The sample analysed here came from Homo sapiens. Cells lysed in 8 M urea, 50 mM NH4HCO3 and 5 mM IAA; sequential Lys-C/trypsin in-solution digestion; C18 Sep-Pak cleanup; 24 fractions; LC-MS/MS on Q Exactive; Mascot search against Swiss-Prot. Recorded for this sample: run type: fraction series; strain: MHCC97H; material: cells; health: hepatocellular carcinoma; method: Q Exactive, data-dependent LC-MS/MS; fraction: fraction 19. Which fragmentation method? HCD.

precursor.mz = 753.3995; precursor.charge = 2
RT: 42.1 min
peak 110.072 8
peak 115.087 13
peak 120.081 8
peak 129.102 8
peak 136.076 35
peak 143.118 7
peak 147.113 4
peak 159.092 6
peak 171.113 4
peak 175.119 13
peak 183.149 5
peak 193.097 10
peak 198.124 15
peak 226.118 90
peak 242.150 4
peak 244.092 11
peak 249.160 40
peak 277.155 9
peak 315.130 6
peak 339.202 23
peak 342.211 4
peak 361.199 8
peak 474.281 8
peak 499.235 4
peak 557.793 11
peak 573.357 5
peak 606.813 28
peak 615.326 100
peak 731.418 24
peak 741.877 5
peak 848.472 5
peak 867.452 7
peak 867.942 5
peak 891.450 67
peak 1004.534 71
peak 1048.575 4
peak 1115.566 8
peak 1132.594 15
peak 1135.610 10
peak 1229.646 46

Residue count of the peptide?
The peptide is 12 residues long.

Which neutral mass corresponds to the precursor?
It comes to 1504.784 Da, via (m/z − 1.00728) × 2.

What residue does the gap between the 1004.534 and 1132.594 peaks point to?
For a gap of 128.060, the match is glutamine (Q), with residue mass 128.059.

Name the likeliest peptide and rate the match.
1) YLPQIC[+57.0215]GTVLWR: 99%

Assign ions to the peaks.
175.119 = y1+ +R | 361.199 = y2+ +W | 474.281 = y3+ +L | 731.418 = y6+ +GTV | 891.450 = y7+ +C[+57.0215] | 1004.534 = y8+ +I | 1132.594 = y9+ +Q | 1229.646 = y10+ +P | 615.326 = y10++ | 277.155 = b2+ +YL | 1115.566 = y9-NH3+ | 557.793 = y9-H2O++ | 606.813 = y10-NH3++ | 249.160 = a2+ | 198.124 = internal PQ-CO | 226.118 = internal PQ | 242.150 = internal QI | 339.202 = internal LPQ | 499.235 = internal PQIC[+57.0215] | 136.076 = Y immonium | 159.092 = W immonium